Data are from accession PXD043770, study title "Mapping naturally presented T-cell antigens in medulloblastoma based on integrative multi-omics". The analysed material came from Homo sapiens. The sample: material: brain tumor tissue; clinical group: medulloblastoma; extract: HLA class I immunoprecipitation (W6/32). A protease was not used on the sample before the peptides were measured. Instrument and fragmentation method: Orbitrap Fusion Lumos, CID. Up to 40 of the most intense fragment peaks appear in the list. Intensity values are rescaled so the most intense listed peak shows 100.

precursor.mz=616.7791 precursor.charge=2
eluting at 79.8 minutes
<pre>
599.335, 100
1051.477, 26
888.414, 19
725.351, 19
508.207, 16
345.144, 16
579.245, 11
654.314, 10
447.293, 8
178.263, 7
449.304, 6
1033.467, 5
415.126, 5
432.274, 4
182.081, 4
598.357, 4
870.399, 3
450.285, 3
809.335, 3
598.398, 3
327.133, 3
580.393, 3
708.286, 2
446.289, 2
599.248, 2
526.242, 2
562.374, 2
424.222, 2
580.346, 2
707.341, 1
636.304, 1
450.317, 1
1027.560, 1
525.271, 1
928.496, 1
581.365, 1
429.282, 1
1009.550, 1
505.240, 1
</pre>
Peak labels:
* 182.081 = y1
* 345.144 = y2
* 508.207 = y3
* 579.245 = y4
* 708.286 = y5
* 809.335 = y6
* 424.222 = b3
* 525.271 = b4
* 654.314 = b5
* 725.351 = b6
* 888.414 = b7
* 1051.477 = b8
* 327.133 = y2-H2O
* 636.304 = b5-H2O
* 707.341 = b6-H2O
* 870.399 = b7-H2O
* 1033.467 = b8-H2O
Peptide: YLFTEAYYY
Estimated confidence: 99%
Modifications: none | Formula: C63H77N9O17 | Precursor error: -0.1 ppm | Protein's organism: Homo sapiens